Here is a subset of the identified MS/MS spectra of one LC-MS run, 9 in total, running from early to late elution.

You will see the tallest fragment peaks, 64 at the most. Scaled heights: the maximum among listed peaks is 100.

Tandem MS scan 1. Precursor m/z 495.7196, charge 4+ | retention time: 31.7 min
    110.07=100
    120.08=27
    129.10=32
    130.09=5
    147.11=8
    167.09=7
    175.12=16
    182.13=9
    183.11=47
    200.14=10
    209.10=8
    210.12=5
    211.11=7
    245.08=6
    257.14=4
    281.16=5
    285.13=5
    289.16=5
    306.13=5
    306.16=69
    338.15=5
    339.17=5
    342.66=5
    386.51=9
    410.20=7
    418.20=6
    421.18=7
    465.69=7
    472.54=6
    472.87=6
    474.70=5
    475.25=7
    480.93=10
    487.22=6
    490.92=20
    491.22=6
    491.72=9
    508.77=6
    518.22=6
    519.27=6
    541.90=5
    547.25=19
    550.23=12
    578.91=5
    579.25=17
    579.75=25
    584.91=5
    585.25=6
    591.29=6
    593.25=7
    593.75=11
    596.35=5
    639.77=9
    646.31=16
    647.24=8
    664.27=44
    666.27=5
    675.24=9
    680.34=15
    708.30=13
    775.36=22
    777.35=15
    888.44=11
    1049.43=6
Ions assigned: 175.12 y1 +R | 306.16 y2 +M | 421.18 y3 +D | 550.23 y4 +E | 664.27 y5 +N | 777.35 y6 +I | 639.77 y10 2+ | 708.30 y11 2+ +H | 472.54 y11 3+ | 518.22 y12 3+ +H | 541.90 y13 3+ +A | 584.91 y14 3+ +E | 647.24 y5-NH3 | 210.12 b2-H2O | 211.11 b2-NH3 | 339.17 b3-H2O | 410.20 b4-H2O | 342.66 b6-H2O 2+ | 593.25 b10-H2O 2+ | 593.75 b10-NH3 2+ | 200.14 a2 | 491.22 parent-H2O 4+ | 209.10 int(AH) | 245.08 int(ED) | 257.14 int(HF-CO) | 285.13 int(HF) | 338.15 int(EAH) | 110.07 immonium H | 120.08 immonium F | 472.87 y11 3+ M+1 | 585.25 y14 3+ M+1
Assignment: QVEAHHFC[+57.0215]GHINEDMR
Reliability: very high, 99%
Elemental formula: C82H122N28O26S2
Calculated monoisotopic mass: 1978.8526 Da
Neutral mass: 1978.849 Da
Probable co-eluting peptide: KDEVKIEVEENR, charge 3, m/z 496.59; its peaks: 289.16 y2 | 418.20 y3 | 547.25 y4 | 646.31 y5 | 775.36 y6 | 888.44 y7

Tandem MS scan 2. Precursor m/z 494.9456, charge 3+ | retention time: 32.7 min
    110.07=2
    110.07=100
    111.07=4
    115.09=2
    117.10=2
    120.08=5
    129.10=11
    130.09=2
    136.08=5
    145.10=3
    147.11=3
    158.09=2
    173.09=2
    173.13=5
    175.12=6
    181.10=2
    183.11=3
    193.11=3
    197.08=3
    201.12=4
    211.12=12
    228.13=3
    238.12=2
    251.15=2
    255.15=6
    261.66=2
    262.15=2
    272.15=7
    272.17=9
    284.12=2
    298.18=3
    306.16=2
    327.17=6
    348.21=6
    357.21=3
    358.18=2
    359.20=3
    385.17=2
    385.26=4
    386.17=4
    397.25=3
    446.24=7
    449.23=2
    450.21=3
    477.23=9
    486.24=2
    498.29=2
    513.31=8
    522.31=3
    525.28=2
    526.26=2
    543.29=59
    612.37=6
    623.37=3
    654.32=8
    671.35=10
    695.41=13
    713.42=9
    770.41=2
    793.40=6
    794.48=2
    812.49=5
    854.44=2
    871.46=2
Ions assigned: 175.12 y1 +R | 272.17 y2 +P | 359.20 y3 +S | 446.24 y4 +S | 543.29 y5 +P | 272.15 y5 2+ | 671.35 y6 +Q | 770.41 y7 +V | 871.46 y8 +T | 513.31 b5 | 612.37 b6 +V | 713.42 b7 +T | 357.21 b7 2+ | 812.49 b8 +V | 158.09 y1-NH3 | 255.15 y2-NH3 | 525.28 y5-H2O | 526.26 y5-NH3 | 654.32 y6-NH3 | 327.17 y6-H2O 2+ | 854.44 y8-NH3 | 298.18 b6-NH3 2+ | 695.41 b7-H2O | 348.21 b7-H2O 2+ | 794.48 b8-H2O | 173.13 int(TV-CO) | 183.11 int(TV-H2O) | 201.12 int(TV) | 228.13 int(VQ) | 397.25 int(PTVV) | 498.29 int(PTVVT)
Assignment: KSPTVVTVQPSSPR
Reliability: very high, 99%
Elemental formula: C64H111N19O21
Calculated monoisotopic mass: 1481.8202 Da
Neutral mass: 1481.815 Da

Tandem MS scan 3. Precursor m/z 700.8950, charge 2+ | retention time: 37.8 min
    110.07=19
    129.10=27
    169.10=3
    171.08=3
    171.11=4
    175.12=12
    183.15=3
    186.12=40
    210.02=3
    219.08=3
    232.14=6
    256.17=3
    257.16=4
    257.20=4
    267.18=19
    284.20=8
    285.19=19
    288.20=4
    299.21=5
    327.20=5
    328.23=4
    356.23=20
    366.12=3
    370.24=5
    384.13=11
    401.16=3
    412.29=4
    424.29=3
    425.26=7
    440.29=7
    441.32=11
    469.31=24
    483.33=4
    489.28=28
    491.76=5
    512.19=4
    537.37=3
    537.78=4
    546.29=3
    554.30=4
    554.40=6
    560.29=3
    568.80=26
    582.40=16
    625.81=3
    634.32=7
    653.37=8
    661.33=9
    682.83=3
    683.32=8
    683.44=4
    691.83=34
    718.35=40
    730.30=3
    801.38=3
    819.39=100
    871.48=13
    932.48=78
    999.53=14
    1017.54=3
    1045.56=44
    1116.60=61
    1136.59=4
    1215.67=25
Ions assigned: 175.12 y1 +R | 232.14 y2 +G | 489.28 y5 +SGI | 661.33 y7 +GD | 718.35 y8 +G | 819.39 y9 +T | 932.48 y10 +I | 1045.56 y11 +L | 1116.60 y12 +A | 1215.67 y13 +V | 186.12 b2 +GK | 285.19 b3 +V | 356.23 b4 +A | 469.31 b5 +L | 582.40 b6 +I | 683.44 b7 +T | 801.38 y9-H2O | 169.10 b2-NH3 | 267.18 b3-H2O | 491.76 b11-NH3 2+ | 257.20 a3 | 328.23 a4 | 441.32 a5 | 554.40 a6 | 171.11 int(VA) | 284.20 int(VAL) | 299.21 int(KVA) | 412.29 int(KVAL)
Assignment: GKVALITGGDSGIGR
Reliability: very high, 99%
Elemental formula: C59H105N19O20
Calculated monoisotopic mass: 1399.7783 Da
Neutral mass: 1399.775 Da

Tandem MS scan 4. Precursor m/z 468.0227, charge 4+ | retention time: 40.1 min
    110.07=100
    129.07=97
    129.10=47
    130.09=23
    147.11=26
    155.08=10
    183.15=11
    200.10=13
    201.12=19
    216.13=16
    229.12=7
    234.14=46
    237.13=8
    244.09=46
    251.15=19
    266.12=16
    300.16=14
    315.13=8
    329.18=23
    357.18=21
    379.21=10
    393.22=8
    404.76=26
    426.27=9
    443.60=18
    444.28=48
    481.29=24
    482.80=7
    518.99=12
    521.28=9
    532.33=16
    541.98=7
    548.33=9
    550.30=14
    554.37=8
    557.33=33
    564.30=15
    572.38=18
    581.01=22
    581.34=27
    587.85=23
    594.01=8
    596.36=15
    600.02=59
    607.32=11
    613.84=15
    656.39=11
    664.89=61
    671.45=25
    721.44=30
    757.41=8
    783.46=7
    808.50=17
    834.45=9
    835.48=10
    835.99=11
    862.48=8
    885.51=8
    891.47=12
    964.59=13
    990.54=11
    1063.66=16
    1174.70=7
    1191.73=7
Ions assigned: 147.11 y1 +K | 234.14 y2 +S | 444.28 y4 +PI | 572.38 y5 +K | 671.45 y6 +V | 808.50 y7 +H | 404.76 y7 2+ | 964.59 y9 +GV | 482.80 y9 2+ | 1063.66 y10 +V | 532.33 y10 2+ | 1191.73 y11 +Q | 596.36 y11 2+ | 664.89 y12 2+ +H | 443.60 y12 3+ | 721.44 y13 2+ +L | 481.29 y13 3+ | 518.99 y14 3+ +I | 835.48 y15 2+ +D | 557.33 y15 3+ | 581.01 y16 3+ +A | 600.02 y17 3+ +G | 129.07 b2 +AG | 200.10 b3 +A | 315.13 b4 +D | 129.10 y1-H2O | 130.09 y1-NH3 | 216.13 y2-H2O | 426.27 y4-H2O | 554.37 y5-H2O | 1174.70 y11-NH3 | 587.85 y11-NH3 2+ | 201.12 int(IS) | 229.12 int(DI) | 237.13 int(VH) | 244.09 int(GAD) | 251.15 int(LH) | 266.12 int(HQ) | 300.16 int(ADI) | 357.18 int(GADI) | 379.21 int(LHQ) | 393.22 int(VGVH) | 110.07 immonium H | 581.34 y16 3+ M+1 | 835.99 y15 2+ M+1
Assignment: AGADILHQVGVHVKPISK
Reliability: very high, 99%
Elemental formula: C84H141N25O23
Calculated monoisotopic mass: 1868.0632 Da
Neutral mass: 1868.062 Da

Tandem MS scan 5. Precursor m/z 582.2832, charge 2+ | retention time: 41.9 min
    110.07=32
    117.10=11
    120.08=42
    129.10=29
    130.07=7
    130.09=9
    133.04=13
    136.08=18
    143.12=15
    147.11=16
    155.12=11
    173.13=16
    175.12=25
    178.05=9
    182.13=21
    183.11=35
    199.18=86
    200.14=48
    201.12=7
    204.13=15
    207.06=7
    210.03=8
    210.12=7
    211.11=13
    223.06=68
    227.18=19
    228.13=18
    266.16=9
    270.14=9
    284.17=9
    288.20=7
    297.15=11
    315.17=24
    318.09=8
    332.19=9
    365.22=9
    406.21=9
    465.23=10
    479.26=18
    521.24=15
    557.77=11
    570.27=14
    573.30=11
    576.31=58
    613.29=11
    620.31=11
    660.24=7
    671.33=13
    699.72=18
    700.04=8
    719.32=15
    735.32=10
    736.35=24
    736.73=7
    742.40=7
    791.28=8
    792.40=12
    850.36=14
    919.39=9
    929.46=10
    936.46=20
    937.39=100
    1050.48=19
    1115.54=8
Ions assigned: 147.11 y1 +K | 406.21 y3 +QM | 521.24 y4 +D | 620.31 y5 +V | 735.32 y6 +D | 850.36 y7 +D | 937.39 y8 +S | 1050.48 y9 +L | 227.18 b2 +LL | 129.10 y1-H2O | 130.09 y1-NH3 | 919.39 y8-H2O | 199.18 a2 | 318.09 int(SDD)
Assignment: LLSDDVDQMK
Reliability: very high, 99%
Elemental formula: C48H82N12O19S
Calculated monoisotopic mass: 1162.5540 Da
Neutral mass: 1162.552 Da

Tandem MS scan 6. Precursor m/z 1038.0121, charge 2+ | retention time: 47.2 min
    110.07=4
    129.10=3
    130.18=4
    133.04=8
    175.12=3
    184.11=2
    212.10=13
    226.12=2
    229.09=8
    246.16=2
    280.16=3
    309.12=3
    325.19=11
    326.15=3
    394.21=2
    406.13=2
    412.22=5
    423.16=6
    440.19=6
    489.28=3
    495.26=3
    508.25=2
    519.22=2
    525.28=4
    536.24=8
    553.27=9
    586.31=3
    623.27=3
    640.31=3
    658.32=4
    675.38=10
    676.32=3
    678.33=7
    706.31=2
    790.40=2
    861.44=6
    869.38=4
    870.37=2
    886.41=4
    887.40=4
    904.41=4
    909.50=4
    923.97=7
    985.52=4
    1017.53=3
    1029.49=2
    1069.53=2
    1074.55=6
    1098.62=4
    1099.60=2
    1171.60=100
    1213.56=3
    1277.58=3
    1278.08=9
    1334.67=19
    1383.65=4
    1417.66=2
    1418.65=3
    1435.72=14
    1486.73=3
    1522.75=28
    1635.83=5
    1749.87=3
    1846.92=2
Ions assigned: 175.12 y1 +R | 246.16 y2 +A | 489.28 y5 +TAA | 675.38 y7 +SV | 790.40 y8 +D | 861.44 y9 +A | 1017.53 y11 +GV | 1074.55 y12 +G | 1171.60 y13 +P | 586.31 y13 2+ | 1334.67 y14 +Y | 1435.72 y15 +T | 1522.75 y16 +S | 1635.83 y17 +L | 1749.87 y18 +N | 1846.92 y19 +P | 923.97 y19 2+ | 229.09 b2 +NN | 326.15 b3 +P | 440.19 b4 +N | 553.27 b5 +L | 640.31 b6 +S | 904.41 b8 +TY | 309.12 b3-NH3 | 423.16 b4-NH3 | 536.24 b5-NH3 | 623.27 b6-NH3 | 886.41 b8-H2O | 525.28 a5 | 184.11 int(NP-CO) | 212.10 int(NP) | 325.19 int(PNL) | 412.22 int(PNLS)
Assignment: NNPNLSTYPGGVADSVTAAAR
Reliability: very high, 99%
Elemental formula: C87H139N27O32
Calculated monoisotopic mass: 2074.0079 Da
Neutral mass: 2074.010 Da

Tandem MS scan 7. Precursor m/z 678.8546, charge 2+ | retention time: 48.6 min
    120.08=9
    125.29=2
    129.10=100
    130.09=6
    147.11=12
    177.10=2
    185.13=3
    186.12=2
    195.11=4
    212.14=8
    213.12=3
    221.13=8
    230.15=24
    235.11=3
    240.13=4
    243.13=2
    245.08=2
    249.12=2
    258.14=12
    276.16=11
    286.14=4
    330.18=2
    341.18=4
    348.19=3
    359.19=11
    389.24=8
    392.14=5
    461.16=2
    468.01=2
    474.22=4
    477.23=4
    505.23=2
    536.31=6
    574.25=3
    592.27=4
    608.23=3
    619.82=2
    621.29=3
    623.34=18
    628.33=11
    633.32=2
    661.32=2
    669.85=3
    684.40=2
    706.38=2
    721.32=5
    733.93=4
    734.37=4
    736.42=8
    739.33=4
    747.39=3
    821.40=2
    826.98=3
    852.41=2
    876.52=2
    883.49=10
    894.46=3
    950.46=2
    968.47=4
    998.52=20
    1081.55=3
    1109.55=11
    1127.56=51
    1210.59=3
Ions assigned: 147.11 y1 +K | 276.16 y2 +E | 389.24 y3 +I | 536.31 y4 +F | 623.34 y5 +S | 736.42 y6 +I | 883.49 y7 +F | 998.52 y8 +D | 1127.56 y9 +E | 628.33 y10 2+ +K | 230.15 b2 +TK | 359.19 b3 +E | 474.22 b4 +D | 621.29 b5 +F | 734.37 b6 +I | 821.40 b7 +S | 968.47 b8 +F | 1081.55 b9 +I | 1210.59 b10 +E | 129.10 y1-H2O | 130.09 y1-NH3 | 258.14 y2-H2O | 1109.55 y9-H2O | 619.82 y10-NH3 2+ | 212.14 b2-H2O | 213.12 b2-NH3 | 341.18 b3-H2O | 950.46 b8-H2O | 706.38 a6 | 669.85 parent-H2O 2+ | 235.11 int(SF) | 243.13 int(IE) | 245.08 int(ED) | 330.18 int(FIS-H2O) | 348.19 int(FIS) | 392.14 int(EDF) | 477.23 int(SFIE) | 505.23 int(EDFI) | 120.08 immonium F
Assignment: TKEDFISFIEK
Reliability: very high, 99%
Elemental formula: C63H97N13O20
Calculated monoisotopic mass: 1355.6973 Da
Neutral mass: 1355.695 Da

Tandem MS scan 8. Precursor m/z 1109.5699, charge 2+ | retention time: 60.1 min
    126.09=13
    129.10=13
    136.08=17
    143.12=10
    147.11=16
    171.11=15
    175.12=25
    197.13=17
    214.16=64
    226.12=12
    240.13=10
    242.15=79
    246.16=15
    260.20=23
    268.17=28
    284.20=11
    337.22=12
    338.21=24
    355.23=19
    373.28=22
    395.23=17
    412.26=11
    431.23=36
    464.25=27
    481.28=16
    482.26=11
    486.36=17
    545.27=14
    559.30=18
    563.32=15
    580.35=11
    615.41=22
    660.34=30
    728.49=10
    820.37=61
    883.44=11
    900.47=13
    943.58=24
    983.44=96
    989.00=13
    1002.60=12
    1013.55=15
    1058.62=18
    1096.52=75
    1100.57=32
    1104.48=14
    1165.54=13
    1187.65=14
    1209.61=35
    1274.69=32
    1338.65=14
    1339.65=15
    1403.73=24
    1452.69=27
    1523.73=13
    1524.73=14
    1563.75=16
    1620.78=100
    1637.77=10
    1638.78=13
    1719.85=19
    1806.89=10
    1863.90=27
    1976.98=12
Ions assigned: 147.11 y1 +K | 260.20 y2 +L | 373.28 y3 +L | 486.36 y4 +L | 615.41 y5 +E | 728.49 y6 +I | 943.58 y8 +SQ | 1058.62 y9 +D | 1187.65 y10 +E | 1274.69 y11 +S | 1403.73 y12 +E | 1563.75 y13 +C[+57.0215] | 1620.78 y14 +G | 1719.85 y15 +V | 1806.89 y16 +S | 1863.90 y17 +G | 1976.98 y18 +L | 989.00 y18 2+ | 242.15 b2 +QI | 355.23 b3 +L | 412.26 b4 +G | 129.10 y1-H2O | 337.22 b3-H2O | 338.21 b3-NH3 | 395.23 b4-NH3 | 481.28 b5-H2O | 482.26 b5-NH3 | 580.35 b6-H2O | 214.16 a2 | 1100.57 parent-H2O 2+ | 143.12 int(LG-CO) | 171.11 int(LG) | 284.20 int(ILG)
Assignment: QILGSVGC[+57.0215]ESEDSQIELLLK
Reliability: very high, 99%
Elemental formula: C94H160N24O35S
Calculated monoisotopic mass: 2217.1199 Da
Neutral mass: 2217.125 Da

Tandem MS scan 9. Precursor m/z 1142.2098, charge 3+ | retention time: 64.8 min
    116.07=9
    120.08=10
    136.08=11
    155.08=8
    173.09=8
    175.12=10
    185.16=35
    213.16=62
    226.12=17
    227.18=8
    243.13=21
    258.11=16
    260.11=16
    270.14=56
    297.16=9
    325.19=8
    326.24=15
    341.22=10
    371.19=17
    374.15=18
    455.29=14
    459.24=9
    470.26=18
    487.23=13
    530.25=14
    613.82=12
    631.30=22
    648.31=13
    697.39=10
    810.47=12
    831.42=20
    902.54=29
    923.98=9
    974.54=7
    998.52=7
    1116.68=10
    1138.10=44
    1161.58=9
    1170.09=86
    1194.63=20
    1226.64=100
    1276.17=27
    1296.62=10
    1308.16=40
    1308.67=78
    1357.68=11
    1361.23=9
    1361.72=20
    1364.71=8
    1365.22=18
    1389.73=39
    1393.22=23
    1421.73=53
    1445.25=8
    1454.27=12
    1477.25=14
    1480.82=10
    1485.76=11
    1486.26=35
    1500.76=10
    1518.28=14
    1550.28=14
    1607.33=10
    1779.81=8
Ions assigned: 175.12 y1 +R | 530.25 y4 +PEE | 631.30 y5 +T | 831.42 y7 +TV | 1226.64 y11 | 613.82 y11 2+ | 1357.68 y12 +M | 227.18 b2 +LI | 341.22 b3 +N | 470.26 b4 +E | 1779.81 b16-NH3
Assignment: LINEPVEGEENAMEQLEAAMPQAVTVTPEER
Reliability: high, 90%
Elemental formula: C144H234N38O54S2
Calculated monoisotopic mass: 3423.6174 Da
Neutral mass: 3423.608 Da

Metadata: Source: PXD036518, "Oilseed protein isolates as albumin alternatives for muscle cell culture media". Conditions of this sample: organism: Brassica napus; material: rapeseed protein isolate; extract: alkaline extraction, acid precipitation, soluble at pH 7.2, ultrafiltration 3 kDa. The protease here was trypsin. The instrument was Orbitrap Exploris 480, and the fragmentation method was HCD.